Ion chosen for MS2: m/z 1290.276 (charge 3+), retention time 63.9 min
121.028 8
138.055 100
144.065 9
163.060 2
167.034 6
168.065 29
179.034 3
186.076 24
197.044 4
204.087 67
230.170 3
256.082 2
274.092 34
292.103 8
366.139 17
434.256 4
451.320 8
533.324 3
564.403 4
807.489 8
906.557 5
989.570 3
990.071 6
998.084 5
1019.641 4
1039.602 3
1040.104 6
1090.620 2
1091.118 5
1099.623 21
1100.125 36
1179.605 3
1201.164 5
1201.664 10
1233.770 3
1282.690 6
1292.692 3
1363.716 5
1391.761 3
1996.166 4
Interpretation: [TMTpro]-EVN[Glycan:HexNAc3Hex6NeuAc1]DTLLVNELK[TMTpro] picked at isotope +1
Estimated probability: 0.90
Not ruled out: -
Calculated mass: 3866.8050 Da | Matched intensity: 84% | Bond coverage: 8 of 11 | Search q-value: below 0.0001 | Protein's organism: Homo sapiens | Residues whose order the peaks leave open: N3-D4, T5-L6, N9-E10
Marked peaks:
138.055	HexNAc fragment oxonium
144.065	HexNAc fragment oxonium
168.065	HexNAc-2H2O oxonium
186.076	HexNAc-H2O oxonium
204.087	HexNAc oxonium
274.092	NeuAc-H2O oxonium
292.103	NeuAc oxonium
366.139	HexHexNAc oxonium
434.256	b1
451.320	y1
533.324	b2
564.403	y2
807.489	y4
906.557	y5
998.084	Y0²⁺
1019.641	y6
1099.623	Y1²⁺
1100.125	Y1²⁺ 13C
1201.164	Y2²⁺
1201.664	Y2²⁺ 13C
1233.770	y8

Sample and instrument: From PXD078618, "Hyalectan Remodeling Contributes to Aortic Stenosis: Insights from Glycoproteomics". The material is from Homo sapiens. Glycoproteomic profiling of human aortic valve leaflets to study extracellular matrix and proteoglycan (hyalectan) remodeling in calcific aortic valve disease. Control valves from transplant donors were compared with noncalcified and calcified regions of diseased valves, multiplexed by TMTpro labelling with a pooled reference channel. Sample conditions: material: aortic valve leaflet; extract: guanidine HCl extract, glycopeptide enriched (HILIC-Z); multiplexed groups: control valve, noncalcified and calcified regions of diseased valve, pooled reference. Enzyme: trypsin. MS instrument: Orbitrap Ascend | fragmentation: HCD.